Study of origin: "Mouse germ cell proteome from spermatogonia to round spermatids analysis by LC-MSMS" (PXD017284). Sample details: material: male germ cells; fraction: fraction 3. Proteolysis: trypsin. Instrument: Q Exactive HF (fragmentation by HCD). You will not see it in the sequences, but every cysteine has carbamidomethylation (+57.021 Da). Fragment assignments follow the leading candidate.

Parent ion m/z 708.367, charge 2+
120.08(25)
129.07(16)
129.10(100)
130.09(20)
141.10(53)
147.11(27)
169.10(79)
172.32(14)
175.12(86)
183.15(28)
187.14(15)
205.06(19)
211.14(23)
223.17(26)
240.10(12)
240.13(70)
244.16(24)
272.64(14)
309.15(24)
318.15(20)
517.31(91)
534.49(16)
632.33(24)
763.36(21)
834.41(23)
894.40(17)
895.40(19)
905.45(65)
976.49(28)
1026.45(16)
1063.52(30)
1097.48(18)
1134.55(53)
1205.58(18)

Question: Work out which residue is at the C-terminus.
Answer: Arginine, R.

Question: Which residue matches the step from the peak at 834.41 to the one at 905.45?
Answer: Gap of 71.04 observed, consistent with residue mass 71.04 for alanine (A).

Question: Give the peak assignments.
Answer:
- 175.12: y1
- 517.31: y5
- 632.33: y6
- 834.41: y8
- 905.45: y9
- 976.49: y10
- 1063.52: y11
- 1134.55: y12
- 1205.58: y13
- 211.14: b2
- 183.15: a2
- 141.10: int. PA-CO
- 169.10: int. PA
- 240.13: int. PAA

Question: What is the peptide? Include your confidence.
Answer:
1) IPAASAAAMN(+0.98)LASAR, very high

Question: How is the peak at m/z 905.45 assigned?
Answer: That's y9 at m/z 905.45, in other words the last 9 residues (AAMNLASAR), charge 1+.

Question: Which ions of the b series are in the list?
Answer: b2.

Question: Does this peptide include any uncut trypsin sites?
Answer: Missed sites: 0.

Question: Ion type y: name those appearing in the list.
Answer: y1, y5, y6, y8, y9, y10, y11, y12 and y13.